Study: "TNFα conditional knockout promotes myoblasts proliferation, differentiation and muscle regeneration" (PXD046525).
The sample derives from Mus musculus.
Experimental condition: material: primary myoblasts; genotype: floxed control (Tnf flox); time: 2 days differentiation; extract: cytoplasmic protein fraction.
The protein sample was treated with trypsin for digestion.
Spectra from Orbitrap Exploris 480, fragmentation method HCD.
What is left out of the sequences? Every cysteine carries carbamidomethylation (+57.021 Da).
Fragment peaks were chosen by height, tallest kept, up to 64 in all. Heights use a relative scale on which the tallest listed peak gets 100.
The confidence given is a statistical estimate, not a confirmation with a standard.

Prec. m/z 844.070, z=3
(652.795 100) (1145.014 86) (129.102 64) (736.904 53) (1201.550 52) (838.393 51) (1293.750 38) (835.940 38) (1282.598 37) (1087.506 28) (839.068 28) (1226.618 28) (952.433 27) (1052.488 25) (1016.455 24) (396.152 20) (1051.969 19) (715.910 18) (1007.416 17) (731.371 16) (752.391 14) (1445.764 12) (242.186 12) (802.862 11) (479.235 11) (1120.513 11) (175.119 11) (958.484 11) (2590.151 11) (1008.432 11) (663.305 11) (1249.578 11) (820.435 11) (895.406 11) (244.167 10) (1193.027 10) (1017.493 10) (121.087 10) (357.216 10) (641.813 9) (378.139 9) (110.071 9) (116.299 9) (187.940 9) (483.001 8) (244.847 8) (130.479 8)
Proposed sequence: KIDAAQNWLADPNGGPEGEEQIR, carrying a sodium ion in place of a proton (+21.982 Da) at an undetermined site (0.90)
Observed mass: 2529.188 Da
Interpreted peaks: {"175.12": "y1", "242.19": "b2", "357.22": "b3", "479.24": "y8++", "641.81": "y12++", "731.37": "y6", "838.39": "precursor-NH3+++", "895.41": "y16++", "952.43": "y17++", "1016.46": "y18++", "1051.97": "y19++", "1087.51": "y20++", "1145.01": "y21++", "1193.03": "y22-NH3++", "1201.55": "y22++", "1282.60": "y12"}